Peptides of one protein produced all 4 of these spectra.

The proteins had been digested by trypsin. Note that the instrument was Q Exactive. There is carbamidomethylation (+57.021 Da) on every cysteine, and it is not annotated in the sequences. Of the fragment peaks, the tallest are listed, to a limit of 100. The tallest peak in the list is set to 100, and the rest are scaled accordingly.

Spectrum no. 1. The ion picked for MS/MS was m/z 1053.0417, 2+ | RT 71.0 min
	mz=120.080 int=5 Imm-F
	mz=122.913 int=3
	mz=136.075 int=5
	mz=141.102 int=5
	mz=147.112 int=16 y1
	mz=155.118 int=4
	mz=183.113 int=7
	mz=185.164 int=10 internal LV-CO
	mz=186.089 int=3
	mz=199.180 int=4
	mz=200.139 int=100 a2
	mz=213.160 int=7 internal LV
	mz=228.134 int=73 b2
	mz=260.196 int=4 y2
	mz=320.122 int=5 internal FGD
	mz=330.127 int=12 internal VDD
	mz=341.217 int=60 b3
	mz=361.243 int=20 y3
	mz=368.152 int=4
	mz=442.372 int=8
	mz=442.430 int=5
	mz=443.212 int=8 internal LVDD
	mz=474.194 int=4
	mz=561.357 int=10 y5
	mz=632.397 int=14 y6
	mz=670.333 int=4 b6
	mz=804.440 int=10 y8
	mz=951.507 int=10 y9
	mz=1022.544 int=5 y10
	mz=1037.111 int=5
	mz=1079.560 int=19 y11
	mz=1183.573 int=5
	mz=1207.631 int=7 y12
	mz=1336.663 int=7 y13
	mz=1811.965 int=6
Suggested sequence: NILVDDVEQGAFGDATVTLK (99%)

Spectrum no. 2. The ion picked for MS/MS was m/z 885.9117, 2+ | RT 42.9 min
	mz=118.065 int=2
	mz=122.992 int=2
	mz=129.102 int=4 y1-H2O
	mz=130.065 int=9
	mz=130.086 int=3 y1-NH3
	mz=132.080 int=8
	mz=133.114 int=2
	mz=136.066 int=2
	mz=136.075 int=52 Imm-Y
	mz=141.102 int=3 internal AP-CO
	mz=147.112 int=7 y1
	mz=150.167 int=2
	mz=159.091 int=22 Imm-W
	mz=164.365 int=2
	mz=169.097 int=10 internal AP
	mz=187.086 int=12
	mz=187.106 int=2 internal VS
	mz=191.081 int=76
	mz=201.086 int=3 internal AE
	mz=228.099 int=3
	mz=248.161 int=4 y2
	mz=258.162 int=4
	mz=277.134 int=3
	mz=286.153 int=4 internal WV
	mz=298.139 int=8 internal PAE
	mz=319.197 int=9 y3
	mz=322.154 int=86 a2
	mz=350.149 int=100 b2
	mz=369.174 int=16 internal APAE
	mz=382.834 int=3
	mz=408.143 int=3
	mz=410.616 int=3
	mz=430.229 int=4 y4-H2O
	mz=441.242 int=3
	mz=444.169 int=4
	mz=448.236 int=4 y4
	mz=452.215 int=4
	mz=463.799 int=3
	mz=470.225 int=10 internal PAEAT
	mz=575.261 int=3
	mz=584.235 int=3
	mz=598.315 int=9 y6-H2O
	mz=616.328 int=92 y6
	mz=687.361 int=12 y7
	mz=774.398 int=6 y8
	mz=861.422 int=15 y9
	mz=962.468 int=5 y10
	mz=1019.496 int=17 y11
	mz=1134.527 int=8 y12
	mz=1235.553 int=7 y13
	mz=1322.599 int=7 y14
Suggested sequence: YWVSTDGTSSAPAEATK (99%)

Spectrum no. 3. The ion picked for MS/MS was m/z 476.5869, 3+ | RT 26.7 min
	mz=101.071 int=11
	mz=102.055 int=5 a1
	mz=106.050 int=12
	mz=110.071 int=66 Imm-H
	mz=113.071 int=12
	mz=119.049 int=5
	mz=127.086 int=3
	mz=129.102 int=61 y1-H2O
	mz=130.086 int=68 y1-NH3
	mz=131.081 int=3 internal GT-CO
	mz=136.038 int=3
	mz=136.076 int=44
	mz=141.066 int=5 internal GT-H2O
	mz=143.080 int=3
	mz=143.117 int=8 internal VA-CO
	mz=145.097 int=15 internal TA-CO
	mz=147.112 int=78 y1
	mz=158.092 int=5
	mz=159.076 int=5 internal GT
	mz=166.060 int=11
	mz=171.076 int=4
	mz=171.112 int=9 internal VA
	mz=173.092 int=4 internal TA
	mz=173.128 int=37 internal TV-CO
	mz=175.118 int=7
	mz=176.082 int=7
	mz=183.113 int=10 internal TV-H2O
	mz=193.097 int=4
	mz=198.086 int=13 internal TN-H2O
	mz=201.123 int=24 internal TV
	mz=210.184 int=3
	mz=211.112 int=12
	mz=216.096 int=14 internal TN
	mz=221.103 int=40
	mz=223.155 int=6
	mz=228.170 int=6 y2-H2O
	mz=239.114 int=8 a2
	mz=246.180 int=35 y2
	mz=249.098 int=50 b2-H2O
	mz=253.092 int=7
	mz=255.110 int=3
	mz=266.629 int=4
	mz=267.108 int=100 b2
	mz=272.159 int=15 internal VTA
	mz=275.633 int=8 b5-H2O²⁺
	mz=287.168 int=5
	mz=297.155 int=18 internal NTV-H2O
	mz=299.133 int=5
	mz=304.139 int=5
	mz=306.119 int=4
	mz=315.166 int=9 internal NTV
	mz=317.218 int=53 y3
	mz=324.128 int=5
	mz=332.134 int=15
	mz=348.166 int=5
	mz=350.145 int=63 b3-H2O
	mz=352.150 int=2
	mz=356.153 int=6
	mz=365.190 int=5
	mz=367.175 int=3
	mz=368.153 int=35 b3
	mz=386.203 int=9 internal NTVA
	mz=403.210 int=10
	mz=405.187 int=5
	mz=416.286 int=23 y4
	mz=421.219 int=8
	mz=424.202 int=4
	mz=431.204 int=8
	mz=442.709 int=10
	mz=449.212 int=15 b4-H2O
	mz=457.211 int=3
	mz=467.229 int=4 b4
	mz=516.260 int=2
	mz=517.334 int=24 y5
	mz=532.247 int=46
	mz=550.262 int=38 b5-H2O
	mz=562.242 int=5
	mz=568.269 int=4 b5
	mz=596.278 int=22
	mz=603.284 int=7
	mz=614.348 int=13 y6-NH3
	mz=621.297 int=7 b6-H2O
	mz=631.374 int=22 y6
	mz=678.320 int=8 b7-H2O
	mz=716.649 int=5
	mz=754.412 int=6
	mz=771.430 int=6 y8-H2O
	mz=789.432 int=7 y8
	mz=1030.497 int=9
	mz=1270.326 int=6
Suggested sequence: EHTVTAGTNTVAVK (99%)

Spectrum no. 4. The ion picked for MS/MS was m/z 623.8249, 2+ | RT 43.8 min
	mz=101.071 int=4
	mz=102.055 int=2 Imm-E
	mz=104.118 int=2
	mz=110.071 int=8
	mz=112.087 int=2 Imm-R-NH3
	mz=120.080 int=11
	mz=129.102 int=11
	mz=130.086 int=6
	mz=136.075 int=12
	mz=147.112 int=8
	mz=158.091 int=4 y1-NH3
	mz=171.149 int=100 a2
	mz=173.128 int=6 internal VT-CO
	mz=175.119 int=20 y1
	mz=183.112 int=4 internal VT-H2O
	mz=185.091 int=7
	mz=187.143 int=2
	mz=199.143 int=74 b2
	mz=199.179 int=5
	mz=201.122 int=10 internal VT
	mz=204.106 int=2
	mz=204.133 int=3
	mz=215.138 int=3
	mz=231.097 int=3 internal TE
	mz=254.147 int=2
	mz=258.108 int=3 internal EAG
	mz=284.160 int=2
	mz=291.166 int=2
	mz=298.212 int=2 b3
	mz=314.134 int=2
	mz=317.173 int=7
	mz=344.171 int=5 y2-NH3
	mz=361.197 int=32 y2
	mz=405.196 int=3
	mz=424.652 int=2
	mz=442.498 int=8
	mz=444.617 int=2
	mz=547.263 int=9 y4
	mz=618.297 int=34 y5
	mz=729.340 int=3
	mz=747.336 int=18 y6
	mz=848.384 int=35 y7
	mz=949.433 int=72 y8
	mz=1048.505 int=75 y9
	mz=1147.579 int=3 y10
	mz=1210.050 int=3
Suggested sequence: VVVTTEAGEWR (99%)

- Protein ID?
  Ig-like domain-containing protein (HMPREF9195_00071, A0AA87TFY7, Treponema medium).

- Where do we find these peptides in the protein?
  VVVTTEAGEWR (94-104), EHTVTAGTNTVAVK (108-121), NILVDDVEQGAFGDATVTLK (131-150), YWVSTDGTSSAPAEATK (484-500).

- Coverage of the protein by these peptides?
  Coverage = 62/833 residues = 7%.